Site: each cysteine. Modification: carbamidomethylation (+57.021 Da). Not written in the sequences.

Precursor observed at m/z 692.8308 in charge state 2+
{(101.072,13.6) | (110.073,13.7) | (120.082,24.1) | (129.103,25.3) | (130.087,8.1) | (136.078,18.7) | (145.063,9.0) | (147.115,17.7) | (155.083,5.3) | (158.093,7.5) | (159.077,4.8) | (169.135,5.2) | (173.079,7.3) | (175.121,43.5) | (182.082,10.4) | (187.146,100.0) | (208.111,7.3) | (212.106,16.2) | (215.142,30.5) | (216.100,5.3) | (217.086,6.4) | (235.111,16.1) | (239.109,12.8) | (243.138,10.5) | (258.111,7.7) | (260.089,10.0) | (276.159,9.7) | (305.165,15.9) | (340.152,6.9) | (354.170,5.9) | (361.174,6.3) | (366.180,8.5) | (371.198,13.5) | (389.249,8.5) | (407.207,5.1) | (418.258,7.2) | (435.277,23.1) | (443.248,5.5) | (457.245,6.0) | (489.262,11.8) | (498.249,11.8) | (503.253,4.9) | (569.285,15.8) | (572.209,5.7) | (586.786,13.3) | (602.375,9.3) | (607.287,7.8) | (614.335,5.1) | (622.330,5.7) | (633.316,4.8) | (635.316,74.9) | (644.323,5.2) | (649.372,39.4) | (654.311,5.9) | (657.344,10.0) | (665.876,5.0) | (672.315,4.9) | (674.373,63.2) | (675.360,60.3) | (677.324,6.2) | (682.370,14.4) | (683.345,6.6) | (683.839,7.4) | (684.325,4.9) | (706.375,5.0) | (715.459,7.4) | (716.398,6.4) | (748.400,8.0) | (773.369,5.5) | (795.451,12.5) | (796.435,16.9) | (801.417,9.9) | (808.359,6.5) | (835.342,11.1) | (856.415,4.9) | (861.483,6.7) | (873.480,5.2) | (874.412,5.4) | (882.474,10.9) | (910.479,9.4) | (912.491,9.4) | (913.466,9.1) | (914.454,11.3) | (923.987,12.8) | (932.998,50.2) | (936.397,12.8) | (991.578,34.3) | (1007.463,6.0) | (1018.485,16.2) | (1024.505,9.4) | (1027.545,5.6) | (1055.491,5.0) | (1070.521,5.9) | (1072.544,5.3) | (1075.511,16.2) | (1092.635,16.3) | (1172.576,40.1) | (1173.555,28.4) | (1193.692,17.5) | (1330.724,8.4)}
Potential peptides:
1) SGDTNNFPYLEK - 0.90
Formula: C61H89N15O22; Share of listed intensity explained: 11%; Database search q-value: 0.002; Protein match: N-acetylneuraminate-9-phosphate synthase (NANS, Q9NR45); Protein positions: 134-145; Protein's organism: Homo sapiens; Peptide ends: one end was not made by the enzyme
Explained peaks: 147.12 = y1, 276.16 = y2, 796.44 = y6, 910.48 = y7, 145.06 = b2, 260.09 = b3, 129.10 = y1-H2O, 130.09 = y1-NH3, 684.33 = precursor-NH3^2, 120.08 = F immonium, 136.08 = Y immonium

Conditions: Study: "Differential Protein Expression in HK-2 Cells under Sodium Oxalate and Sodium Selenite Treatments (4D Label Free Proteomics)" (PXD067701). The sample was prepared from Homo sapiens. Conditions of this sample: strain: HK-2; material: cells. Digestion was done with trypsin. Mass spectrometer: Q Exactive. Fragmentation method: HCD.